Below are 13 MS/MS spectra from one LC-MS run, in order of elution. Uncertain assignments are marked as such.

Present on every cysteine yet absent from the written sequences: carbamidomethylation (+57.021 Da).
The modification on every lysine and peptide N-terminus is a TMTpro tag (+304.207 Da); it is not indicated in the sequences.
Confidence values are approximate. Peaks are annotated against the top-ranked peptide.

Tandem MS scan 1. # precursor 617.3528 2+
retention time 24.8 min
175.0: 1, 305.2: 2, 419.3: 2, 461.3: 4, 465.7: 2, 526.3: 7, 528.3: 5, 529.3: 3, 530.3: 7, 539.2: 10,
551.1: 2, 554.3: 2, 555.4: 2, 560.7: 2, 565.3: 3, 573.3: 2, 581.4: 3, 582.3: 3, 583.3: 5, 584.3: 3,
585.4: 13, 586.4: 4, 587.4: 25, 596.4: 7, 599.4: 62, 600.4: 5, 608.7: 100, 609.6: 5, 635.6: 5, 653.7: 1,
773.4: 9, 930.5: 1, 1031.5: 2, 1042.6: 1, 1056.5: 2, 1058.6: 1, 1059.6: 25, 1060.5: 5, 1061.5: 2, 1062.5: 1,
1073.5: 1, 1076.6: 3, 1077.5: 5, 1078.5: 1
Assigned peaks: 175.0 = y1 +R; 773.4 = y8; 461.3 = b1 +R; 930.5 = b7; 1059.6 = b8 +E; 528.3 = y5-NH3; 1042.6 = b8-NH3; 1031.5 = a8; 608.7 = p-H2O^2; 1060.5 = b8 M+1
Interpretation: RGGNVAAER (90%)
Chemical formula: C44[13C]7H89N17[15N]2O16

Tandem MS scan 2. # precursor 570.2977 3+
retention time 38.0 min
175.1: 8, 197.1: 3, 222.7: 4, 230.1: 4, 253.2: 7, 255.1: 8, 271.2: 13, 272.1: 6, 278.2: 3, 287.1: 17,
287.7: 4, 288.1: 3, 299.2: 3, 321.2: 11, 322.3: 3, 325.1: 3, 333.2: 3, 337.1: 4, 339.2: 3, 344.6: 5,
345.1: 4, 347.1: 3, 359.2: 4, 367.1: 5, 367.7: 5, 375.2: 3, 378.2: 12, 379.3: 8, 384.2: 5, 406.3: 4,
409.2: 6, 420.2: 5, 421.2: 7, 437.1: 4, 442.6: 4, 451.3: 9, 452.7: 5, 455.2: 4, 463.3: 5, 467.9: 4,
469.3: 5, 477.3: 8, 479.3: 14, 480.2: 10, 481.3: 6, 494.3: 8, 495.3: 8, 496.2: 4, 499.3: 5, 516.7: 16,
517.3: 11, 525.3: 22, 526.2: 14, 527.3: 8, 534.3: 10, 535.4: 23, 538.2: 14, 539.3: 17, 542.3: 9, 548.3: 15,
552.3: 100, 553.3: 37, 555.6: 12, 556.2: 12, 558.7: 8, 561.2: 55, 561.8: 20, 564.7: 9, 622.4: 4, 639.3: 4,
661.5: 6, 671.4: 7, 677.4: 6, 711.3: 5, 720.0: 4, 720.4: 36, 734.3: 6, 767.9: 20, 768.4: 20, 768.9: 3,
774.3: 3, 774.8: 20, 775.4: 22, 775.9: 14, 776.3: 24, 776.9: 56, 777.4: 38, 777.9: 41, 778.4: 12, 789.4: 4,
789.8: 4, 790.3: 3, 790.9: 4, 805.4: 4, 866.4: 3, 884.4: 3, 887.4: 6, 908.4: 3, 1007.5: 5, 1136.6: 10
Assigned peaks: 175.1 = y1 +R; 287.1 = y4^2 +ELR; 409.2 = y6^2 +ED; 452.7 = y7^2 +S; 516.7 = y9^2 +GA; 406.3 = b1 +T; 477.3 = b2 +A; 548.3 = b3 +A; 677.4 = b4 +E; 734.3 = b5 +G; 805.4 = b6 +A; 1136.6 = b9 +SED; 767.9 = b12^2 +ELR; 556.2 = y4-NH3; 479.3 = y8-H2O^2; 378.2 = a1; 564.7 = p-H2O^3
Interpretation: TAAEGASEDELRR (90%)
Chemical formula: C63[13C]7H118N20[15N]2O27

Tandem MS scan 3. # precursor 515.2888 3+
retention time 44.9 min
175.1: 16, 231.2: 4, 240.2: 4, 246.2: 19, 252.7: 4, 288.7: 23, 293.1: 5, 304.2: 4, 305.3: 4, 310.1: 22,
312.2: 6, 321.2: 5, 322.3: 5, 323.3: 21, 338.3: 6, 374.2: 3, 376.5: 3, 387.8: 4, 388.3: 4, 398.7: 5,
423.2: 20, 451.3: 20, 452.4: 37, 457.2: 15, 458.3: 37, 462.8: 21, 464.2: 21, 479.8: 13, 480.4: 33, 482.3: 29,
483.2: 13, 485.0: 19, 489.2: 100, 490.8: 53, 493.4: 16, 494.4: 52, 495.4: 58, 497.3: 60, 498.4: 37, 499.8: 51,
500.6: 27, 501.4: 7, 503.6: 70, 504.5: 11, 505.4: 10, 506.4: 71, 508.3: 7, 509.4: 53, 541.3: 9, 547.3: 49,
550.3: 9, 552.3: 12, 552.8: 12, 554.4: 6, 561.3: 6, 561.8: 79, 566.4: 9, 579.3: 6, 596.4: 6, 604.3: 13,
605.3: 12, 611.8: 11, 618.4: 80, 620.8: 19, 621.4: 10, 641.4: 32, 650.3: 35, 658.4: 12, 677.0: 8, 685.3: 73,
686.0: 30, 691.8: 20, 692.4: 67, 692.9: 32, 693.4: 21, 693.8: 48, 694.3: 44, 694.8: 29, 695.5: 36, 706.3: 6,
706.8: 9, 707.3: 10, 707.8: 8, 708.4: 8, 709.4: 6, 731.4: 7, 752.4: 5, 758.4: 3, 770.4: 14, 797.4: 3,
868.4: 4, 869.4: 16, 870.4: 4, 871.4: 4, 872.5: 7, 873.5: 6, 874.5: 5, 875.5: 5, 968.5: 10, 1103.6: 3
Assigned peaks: 175.1 = y1 +R; 304.2 = y2 +E; 554.4 = y4 +LH; 641.4 = y5 +S; 321.2 = y5^2; 770.4 = y6 +E; 869.4 = y7 +V; 968.5 = y8 +V; 485.0 = y8^2; 231.2 = b1^2 +R; 288.7 = b2^2 +D; 338.3 = b3^2 +V; 387.8 = b4^2 +V; 452.4 = b5^2 +E; 1103.6 = b7 +SL; 552.8 = b7^2; 620.8 = b8^2 +H; 685.3 = b9^2 +E; 423.2 = y3-H2O; 752.4 = y6-H2O; 658.4 = b3-NH3; 611.8 = b8-H2O^2; 509.4 = p-H2O^3; 870.4 = y7 M+1
Interpretation: RDVVESLHER (99%)
Chemical formula: C59[13C]7H111N19[15N]2O21

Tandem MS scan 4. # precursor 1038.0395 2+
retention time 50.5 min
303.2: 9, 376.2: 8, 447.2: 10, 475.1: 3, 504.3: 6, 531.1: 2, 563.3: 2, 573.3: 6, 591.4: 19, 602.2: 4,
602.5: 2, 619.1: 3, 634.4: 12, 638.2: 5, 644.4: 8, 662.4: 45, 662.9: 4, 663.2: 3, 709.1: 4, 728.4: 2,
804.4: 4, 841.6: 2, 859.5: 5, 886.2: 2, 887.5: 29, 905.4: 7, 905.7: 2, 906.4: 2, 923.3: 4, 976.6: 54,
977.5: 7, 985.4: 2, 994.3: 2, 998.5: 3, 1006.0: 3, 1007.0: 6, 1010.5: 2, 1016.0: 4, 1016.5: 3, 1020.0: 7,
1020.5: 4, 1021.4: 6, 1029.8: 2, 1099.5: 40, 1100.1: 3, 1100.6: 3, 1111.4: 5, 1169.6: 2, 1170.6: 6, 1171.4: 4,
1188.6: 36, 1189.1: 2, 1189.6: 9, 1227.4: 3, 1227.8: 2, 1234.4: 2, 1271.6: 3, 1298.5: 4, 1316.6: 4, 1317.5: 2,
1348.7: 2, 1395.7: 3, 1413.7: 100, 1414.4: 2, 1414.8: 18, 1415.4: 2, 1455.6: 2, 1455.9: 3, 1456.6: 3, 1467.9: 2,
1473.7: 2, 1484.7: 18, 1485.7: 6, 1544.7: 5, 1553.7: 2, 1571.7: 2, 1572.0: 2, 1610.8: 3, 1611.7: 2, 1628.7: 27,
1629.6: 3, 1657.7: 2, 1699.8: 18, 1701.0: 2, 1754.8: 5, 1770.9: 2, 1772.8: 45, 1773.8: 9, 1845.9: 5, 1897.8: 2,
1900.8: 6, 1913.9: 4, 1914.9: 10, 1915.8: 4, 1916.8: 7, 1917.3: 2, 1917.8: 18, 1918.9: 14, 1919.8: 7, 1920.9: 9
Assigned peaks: 303.2 = y3 +GAR; 602.2 = y6 +ALD; 804.4 = y8 +TT; 905.4 = y9 +T; 976.6 = y10 +A; 1188.6 = y12 +PD; 1316.6 = y13 +Q; 1413.7 = y14 +P; 1484.7 = y15 +A; 1628.7 = y17 +GS; 1699.8 = y18 +A; 376.2 = b1 +A; 447.2 = b2 +A; 504.3 = b3 +G; 591.4 = b4 +S; 662.4 = b5 +A; 887.5 = b7 +PQ; 1099.5 = b9 +PD; 1271.6 = b11 +AT; 1473.7 = b13 +TT; 1544.7 = b14 +A; 1772.8 = b16 +LD; 1900.8 = b18 +GA; 1395.7 = y14-H2O; 1553.7 = y16-H2O; 1610.8 = y17-H2O; 573.3 = b4-H2O; 644.4 = b5-H2O; 1456.6 = b13-NH3; 1754.8 = b16-H2O; 563.3 = a4; 634.4 = a5; 859.5 = a7; 977.5 = y10 M+1; 1317.5 = y13 M+1; 1485.7 = y15 M+1; 1629.6 = y17 M+1; 1701.0 = y18 M+1; 1773.8 = b16 M+1
Interpretation: AAGSAPQPDATTTALDGAR (99%)
Chemical formula: C80[13C]7H144N24[15N]2O32

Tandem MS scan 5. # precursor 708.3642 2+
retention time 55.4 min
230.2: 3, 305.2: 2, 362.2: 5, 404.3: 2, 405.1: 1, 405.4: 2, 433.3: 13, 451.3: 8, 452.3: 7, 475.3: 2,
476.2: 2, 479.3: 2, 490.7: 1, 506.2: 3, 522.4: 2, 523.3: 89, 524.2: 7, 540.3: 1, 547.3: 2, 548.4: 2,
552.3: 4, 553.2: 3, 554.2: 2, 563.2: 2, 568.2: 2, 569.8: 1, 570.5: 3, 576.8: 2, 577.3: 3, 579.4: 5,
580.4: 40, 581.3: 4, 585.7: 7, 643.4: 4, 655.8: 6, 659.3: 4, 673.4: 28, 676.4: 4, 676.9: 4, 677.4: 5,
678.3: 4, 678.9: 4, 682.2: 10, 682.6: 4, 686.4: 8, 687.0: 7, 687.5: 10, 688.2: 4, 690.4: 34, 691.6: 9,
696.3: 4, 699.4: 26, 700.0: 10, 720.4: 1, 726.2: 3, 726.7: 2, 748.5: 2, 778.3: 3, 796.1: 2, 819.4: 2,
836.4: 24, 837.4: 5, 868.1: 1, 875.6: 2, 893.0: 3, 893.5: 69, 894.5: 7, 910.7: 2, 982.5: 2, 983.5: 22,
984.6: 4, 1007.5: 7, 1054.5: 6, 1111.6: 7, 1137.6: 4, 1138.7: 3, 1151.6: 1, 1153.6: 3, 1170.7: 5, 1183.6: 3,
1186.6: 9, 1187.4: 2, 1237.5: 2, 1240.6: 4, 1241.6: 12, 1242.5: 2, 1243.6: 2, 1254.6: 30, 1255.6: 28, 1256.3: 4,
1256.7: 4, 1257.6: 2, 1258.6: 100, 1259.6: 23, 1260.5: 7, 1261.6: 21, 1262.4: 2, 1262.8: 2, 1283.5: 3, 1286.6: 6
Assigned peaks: 523.3 = y4; 836.4 = y7 +PTD; 983.5 = y8 +F; 1054.5 = y9 +A; 433.3 = b2 +GA; 580.4 = b3 +F; 677.4 = b4 +P; 893.5 = b6 +TD; 1007.5 = b7 +N; 1170.7 = b8 +Y; 1241.6 = b9 +A; 506.2 = y4-NH3; 659.3 = b4-H2O; 1153.6 = b8-NH3; 552.3 = a3; 699.4 = p-H2O^2; 524.2 = y4 M+1; 581.3 = b3 M+1; 837.4 = y7 M+1; 894.5 = b6 M+1; 984.6 = y8 M+1; 1242.5 = b9 M+1
Interpretation: GAFPTDNYAR (99%)
Chemical formula: C57[13C]7H95N15[15N]2O19

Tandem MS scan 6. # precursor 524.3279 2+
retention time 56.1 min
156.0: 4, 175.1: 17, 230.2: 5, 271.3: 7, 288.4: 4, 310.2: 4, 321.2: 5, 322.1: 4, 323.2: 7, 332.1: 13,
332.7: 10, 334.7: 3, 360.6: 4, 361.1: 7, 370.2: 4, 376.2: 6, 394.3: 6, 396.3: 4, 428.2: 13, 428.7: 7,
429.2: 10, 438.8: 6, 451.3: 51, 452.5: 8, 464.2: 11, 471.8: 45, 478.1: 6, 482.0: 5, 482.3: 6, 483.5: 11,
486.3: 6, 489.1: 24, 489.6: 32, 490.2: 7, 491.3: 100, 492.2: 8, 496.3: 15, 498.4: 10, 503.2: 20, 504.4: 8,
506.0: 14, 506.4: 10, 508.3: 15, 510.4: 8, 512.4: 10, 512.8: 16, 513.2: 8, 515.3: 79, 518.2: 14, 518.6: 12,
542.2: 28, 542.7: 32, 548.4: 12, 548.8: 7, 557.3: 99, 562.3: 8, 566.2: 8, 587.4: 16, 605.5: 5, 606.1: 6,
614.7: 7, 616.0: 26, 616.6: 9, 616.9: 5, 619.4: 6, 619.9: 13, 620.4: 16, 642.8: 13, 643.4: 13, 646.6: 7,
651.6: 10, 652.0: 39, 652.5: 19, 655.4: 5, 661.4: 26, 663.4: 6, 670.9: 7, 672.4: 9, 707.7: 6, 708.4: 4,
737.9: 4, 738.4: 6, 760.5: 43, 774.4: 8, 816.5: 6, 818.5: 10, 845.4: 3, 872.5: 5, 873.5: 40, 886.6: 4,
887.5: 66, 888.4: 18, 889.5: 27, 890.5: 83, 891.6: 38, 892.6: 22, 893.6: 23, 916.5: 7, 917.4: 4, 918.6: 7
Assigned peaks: 175.1 = y1 +R; 486.3 = y4 +VVL; 557.3 = y5 +A; 672.4 = y6 +D; 376.2 = b1 +A; 491.3 = b2 +D; 562.3 = b3 +A; 661.4 = b4 +V; 760.5 = b5 +V; 873.5 = b6 +L; 370.2 = y3-NH3; 655.4 = y6-NH3; 643.4 = b4-H2O; 515.3 = p-H2O^2; 492.2 = b2 M+1
Interpretation: ADAVVLR (80%) or ADAVVIR (20%)

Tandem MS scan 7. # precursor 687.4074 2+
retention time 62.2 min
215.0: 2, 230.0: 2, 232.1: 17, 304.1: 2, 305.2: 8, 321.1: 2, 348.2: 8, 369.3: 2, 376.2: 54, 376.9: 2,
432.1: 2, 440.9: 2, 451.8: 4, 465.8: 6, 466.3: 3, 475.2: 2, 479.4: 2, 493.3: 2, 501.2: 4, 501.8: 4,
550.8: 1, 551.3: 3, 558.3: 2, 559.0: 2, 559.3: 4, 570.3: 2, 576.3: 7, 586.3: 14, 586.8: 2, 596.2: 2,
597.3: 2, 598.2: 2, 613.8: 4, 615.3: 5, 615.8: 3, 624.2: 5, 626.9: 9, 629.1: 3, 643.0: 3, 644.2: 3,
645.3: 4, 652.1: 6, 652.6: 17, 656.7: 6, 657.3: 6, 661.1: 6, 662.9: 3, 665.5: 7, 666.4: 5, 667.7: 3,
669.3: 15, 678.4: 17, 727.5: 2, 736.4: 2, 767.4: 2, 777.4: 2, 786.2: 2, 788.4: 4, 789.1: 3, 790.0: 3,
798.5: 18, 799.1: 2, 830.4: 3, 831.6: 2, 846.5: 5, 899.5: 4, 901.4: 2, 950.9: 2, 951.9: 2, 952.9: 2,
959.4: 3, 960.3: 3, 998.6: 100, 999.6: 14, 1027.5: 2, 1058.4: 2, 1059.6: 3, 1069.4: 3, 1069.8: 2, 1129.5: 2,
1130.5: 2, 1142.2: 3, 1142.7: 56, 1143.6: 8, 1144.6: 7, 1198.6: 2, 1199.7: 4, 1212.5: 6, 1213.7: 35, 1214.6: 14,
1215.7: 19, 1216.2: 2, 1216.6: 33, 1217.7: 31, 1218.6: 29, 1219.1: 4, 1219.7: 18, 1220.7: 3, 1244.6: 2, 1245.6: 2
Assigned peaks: 232.1 = y2 +GR; 475.2 = y4 +QD; 576.3 = y5 +T; 788.4 = y7 +VI; 901.4 = y8 +L; 998.6 = y9 +P; 376.2 = b1 +A; 586.3 = b3 +PL; 798.5 = b5 +VI; 899.5 = b6 +T; 1142.7 = b8 +QD; 1199.7 = b9 +G; 558.3 = y5-H2O; 559.3 = y5-NH3; 348.2 = a1; 678.4 = p-H2O^2; 999.6 = y9 M+1; 1143.6 = b8 M+1
Interpretation: APLVITQDGR (99%)
Chemical formula: C54[13C]7H105N15[15N]2O18

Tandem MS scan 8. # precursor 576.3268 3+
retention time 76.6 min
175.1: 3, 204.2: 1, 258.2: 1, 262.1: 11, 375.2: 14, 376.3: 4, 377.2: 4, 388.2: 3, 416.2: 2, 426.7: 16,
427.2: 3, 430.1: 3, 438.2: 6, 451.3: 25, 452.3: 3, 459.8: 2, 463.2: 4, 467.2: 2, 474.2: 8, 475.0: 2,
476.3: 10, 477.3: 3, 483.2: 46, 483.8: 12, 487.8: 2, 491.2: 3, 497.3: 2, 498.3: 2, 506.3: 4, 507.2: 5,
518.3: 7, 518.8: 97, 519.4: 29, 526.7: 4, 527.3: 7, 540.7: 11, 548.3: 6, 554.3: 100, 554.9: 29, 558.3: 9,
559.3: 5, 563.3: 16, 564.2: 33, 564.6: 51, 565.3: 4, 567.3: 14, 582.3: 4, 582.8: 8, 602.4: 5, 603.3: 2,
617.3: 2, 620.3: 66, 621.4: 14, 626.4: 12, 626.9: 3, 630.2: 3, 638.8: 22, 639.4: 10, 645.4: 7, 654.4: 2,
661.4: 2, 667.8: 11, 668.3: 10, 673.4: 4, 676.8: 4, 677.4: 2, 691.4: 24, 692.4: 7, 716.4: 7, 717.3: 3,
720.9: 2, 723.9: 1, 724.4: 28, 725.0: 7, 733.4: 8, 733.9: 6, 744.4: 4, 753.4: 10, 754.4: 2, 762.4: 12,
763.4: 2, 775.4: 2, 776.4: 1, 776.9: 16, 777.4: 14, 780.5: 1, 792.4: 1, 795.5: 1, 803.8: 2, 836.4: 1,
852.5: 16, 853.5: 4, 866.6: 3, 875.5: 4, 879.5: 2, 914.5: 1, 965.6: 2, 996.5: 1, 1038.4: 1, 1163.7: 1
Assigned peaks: 175.1 = y1 +R; 262.1 = y2 +S; 375.2 = y3 +I; 476.3 = y4 +T; 563.3 = y5 +S; 620.3 = y6 +G; 691.4 = y7 +A; 762.4 = y8 +A; 875.5 = y9 +I; 438.2 = y9^2; 487.8 = y10^2 +V; 753.4 = b4; 852.5 = b5 +V; 426.7 = b5^2; 965.6 = b6 +I; 483.2 = b6^2; 518.8 = b7^2 +A; 554.3 = b8^2 +A; 582.8 = b9^2 +G; 676.8 = b11^2 +ST; 733.4 = b12^2 +I; 776.9 = b13^2 +S; 602.4 = y6-H2O; 744.4 = y8-H2O; 667.8 = b11-H2O^2; 724.4 = b12-H2O^2; 626.4 = a3 or b10^2; 376.3 = y3 M+1; 477.3 = y4 M+1; 603.3 = y6-H2O M+1; 621.4 = y6 M+1; 692.4 = y7 M+1; 754.4 = b4 M+1; 763.4 = y8 M+1; 853.5 = b5 M+1
Interpretation: YDAVVIAAGSTISR (99%)
Chemical formula: C70[13C]7H128N18[15N]2O24

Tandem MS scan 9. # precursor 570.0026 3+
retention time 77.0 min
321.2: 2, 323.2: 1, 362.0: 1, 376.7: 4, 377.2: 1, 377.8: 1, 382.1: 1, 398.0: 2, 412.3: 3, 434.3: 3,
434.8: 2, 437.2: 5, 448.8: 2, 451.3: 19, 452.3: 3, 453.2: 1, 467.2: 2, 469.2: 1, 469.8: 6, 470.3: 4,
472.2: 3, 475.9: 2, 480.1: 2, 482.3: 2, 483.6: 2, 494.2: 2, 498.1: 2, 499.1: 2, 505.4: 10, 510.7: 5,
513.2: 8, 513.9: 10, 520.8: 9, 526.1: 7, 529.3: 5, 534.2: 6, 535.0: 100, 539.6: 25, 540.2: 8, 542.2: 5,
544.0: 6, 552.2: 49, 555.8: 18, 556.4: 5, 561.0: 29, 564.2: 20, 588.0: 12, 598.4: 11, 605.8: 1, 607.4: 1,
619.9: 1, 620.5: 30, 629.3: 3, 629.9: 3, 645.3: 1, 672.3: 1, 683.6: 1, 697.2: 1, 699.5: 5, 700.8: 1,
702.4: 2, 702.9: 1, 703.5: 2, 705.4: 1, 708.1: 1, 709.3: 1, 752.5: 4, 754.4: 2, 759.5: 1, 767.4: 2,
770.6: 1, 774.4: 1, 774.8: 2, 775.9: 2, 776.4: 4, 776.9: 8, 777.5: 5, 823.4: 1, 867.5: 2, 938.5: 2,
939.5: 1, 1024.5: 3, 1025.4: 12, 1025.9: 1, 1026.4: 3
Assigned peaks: 451.3 = y1 +K; 598.4 = y2 +F; 699.5 = y3 +T; 754.4 = b5; 867.5 = b6 +L; 505.4 = b8^2 +AA; 555.8 = b9^2 +T; 752.5 = y4-H2O; 620.5 = b10-H2O^2; 564.2 = p-H2O^3; 452.3 = y1 M+1
Interpretation: TYGAGLAATFK (99%)
Chemical formula: C67[13C]14H128N14[15N]4O21

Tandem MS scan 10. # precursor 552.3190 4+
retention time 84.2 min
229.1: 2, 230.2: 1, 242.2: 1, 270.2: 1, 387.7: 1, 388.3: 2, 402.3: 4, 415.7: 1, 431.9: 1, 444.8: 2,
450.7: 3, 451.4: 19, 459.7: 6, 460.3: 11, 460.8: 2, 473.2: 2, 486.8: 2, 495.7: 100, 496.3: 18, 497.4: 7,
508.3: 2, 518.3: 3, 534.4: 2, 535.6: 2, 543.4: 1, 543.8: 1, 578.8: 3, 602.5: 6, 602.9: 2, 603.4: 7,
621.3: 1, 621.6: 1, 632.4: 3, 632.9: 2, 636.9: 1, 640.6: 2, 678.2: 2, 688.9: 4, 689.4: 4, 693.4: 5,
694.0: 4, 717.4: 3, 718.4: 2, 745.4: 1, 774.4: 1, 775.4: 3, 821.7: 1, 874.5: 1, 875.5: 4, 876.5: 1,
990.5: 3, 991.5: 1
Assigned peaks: 402.3 = y4; 473.2 = y5 +A; 602.5 = y6 +E; 717.4 = y7 +D; 632.4 = b9^2; 688.9 = b10^2 +L
Interpretation: RPGAVTYTLLLDEAGGIR (90%)
Chemical formula: C92[13C]7H165N25[15N]2O29

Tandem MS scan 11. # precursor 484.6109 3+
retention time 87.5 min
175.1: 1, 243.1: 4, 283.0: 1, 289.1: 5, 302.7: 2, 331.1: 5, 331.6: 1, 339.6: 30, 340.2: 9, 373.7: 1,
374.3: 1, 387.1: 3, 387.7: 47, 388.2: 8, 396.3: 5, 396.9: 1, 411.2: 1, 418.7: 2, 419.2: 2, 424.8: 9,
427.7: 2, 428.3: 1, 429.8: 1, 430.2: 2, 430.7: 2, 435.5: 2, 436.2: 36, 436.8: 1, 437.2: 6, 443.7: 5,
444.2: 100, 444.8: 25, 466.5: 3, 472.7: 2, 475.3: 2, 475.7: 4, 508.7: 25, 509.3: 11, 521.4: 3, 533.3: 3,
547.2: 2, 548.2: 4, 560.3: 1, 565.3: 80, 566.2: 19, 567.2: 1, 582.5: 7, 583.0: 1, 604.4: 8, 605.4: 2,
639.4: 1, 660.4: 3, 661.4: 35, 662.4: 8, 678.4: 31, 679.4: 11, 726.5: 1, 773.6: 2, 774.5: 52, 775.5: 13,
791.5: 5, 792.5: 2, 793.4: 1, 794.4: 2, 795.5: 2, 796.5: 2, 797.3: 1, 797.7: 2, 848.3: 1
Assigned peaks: 289.1 = y2 +NR; 436.2 = y3 +F; 565.3 = y4 +E; 678.4 = y5 +I; 339.6 = y5^2; 791.5 = y6 +L; 396.3 = y6^2; 424.8 = y7^2 +G; 533.3 = b2 +DL; 604.4 = b3 +A; 661.4 = b4 +G; 774.5 = b5 +L; 387.7 = b5^2; 444.2 = b6^2 +I; 509.3 = b7^2 +E; 582.5 = b8^2 +F; 419.2 = y3-NH3; 548.2 = y4-NH3; 566.2 = y4 M+1; 605.4 = b3 M+1; 662.4 = b4 M+1; 679.4 = y5 M+1; 775.5 = b5 M+1; 792.5 = y6 M+1
Interpretation: DLAGLIEFNR (99%)
Chemical formula: C59[13C]7H107N15[15N]2O19

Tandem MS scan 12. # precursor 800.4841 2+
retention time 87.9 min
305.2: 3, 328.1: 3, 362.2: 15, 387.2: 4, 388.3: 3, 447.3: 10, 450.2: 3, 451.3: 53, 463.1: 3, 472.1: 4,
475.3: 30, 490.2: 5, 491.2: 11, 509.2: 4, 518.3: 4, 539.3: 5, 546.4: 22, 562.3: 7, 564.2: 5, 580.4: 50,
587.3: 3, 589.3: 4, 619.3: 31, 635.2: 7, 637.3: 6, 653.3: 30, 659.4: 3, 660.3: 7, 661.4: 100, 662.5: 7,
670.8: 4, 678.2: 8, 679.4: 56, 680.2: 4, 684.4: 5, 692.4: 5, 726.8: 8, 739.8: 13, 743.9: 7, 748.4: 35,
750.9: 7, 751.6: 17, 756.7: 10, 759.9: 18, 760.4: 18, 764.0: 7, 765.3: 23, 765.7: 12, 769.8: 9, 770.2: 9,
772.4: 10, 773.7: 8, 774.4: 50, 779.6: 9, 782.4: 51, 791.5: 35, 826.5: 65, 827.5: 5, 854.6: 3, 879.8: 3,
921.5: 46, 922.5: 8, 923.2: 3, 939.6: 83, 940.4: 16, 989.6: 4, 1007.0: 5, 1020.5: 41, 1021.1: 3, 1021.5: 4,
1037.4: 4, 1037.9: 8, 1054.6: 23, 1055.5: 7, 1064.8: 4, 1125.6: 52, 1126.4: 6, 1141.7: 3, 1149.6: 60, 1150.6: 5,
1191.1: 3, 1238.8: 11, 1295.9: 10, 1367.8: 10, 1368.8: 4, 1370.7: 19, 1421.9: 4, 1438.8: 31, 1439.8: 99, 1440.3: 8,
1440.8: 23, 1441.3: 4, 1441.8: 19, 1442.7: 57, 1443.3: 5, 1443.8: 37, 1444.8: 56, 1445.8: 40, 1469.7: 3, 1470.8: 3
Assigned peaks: 451.3 = y1 +K; 580.4 = y2 +E; 679.4 = y3 +V; 826.5 = y4 +F; 939.6 = y5 +I; 1054.6 = y6 +D; 1125.6 = y7 +A; 1238.8 = y8 +I; 362.2 = b1 +G; 475.3 = b2 +I; 546.4 = b3 +A; 661.4 = b4 +D; 774.4 = b5 +I; 921.5 = b6 +F; 1020.5 = b7 +V; 1149.6 = b8 +E; 562.3 = y2-H2O; 447.3 = a2; 518.3 = a3; 791.5 = p-H2O^2; 680.2 = y3 M+1; 827.5 = y4 M+1; 940.4 = y5 M+1; 1055.5 = y6 M+1; 1150.6 = b8 M+1
Interpretation: GIADIFVEK (99%)
Chemical formula: C62[13C]14H124N12[15N]4O20

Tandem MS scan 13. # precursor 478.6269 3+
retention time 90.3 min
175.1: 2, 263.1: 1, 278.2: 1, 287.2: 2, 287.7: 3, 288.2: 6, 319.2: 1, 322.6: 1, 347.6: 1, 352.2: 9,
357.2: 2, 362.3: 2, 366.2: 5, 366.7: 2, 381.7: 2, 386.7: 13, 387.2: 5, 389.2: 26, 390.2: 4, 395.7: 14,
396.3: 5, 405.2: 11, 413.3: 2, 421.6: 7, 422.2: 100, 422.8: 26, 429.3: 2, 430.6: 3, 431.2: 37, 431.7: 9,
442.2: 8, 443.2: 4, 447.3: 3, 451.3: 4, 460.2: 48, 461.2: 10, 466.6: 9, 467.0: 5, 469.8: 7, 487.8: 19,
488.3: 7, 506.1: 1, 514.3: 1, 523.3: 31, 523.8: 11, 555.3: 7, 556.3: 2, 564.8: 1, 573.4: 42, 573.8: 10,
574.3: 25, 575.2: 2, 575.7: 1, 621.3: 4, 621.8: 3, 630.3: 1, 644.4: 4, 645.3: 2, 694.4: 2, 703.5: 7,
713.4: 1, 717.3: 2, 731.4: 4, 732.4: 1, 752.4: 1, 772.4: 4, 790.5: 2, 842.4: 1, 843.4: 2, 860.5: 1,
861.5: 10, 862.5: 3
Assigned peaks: 288.2 = y2 +LR; 389.2 = y3 +T; 460.2 = y4 +A; 573.4 = y5 +L; 644.4 = y6 +A; 731.4 = y7 +S; 366.2 = y7^2; 430.6 = y8^2 +E; 362.3 = b1 +G; 703.5 = b4 +LVE; 352.2 = b4^2; 395.7 = b5^2 +S; 861.5 = b6 +A; 431.7 = b6^2; 487.8 = b7^2 +L; 523.3 = b8^2 +A; 573.8 = b9^2 +T; 442.2 = y4-H2O; 555.3 = y5-H2O; 772.4 = b5-H2O; 386.7 = b5-H2O^2; 621.3 = b10-H2O^2; 447.3 = a2; 390.2 = y3 M+1; 461.2 = y4 M+1; 556.3 = y5-H2O M+1; 645.3 = y6 M+1; 732.4 = y7 M+1; 862.5 = b6 M+1
Interpretation: GLVESALATLR (99%)
Chemical formula: C57[13C]7H113N15[15N]2O19

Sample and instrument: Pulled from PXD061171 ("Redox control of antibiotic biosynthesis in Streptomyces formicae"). Sample source (organism): Streptomyces formicae. The sample: material: whole-cell biomass; medium: SFM agar; time: 5 days growth. Digestion: trypsin. Tandem mass spectra were obtained on Orbitrap Eclipse by means of CID fragmentation. Fragment tolerance: 0.5 m/z.